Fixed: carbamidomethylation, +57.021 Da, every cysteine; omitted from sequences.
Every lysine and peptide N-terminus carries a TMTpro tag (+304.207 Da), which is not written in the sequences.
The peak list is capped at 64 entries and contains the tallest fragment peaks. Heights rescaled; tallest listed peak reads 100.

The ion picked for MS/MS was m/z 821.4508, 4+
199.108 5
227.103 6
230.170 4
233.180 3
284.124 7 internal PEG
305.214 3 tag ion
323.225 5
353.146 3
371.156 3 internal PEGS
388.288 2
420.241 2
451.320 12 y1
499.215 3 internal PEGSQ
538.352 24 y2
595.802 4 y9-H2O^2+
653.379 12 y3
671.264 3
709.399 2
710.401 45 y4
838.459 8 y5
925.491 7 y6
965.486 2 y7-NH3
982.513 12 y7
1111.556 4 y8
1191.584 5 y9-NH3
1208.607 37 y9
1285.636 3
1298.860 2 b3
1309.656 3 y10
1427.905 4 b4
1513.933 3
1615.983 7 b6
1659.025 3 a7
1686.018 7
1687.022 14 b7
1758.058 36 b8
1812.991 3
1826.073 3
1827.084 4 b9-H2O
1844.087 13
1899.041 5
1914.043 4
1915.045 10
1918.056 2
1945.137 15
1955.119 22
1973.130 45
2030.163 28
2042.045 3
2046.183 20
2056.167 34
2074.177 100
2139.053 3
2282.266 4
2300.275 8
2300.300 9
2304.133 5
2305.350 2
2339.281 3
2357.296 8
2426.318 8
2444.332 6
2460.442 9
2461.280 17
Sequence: KKEESTAASETPEGSQGDSK
Assignment confidence: 99%
Next best: none close
PTMs: only the fixed ones
Calculated mass: 3281.7733 Da
Error: +0.2 ppm
Bonds covered: 15 of 19
Observed mass: 3281.774 Da

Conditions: The biological source of the sample is Rattus norvegicus. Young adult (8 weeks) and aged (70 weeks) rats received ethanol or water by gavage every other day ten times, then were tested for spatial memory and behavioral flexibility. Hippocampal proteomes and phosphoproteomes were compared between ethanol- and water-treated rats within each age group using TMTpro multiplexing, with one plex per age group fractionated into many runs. Sample conditions: material: hippocampus; time: aged (70 weeks old at start); tmt mix: ethanol gavage and water gavage rats; fraction: 3. Enzyme used for proteolysis: trypsin. The mass spectrometer used for acquisition was Q Exactive HF.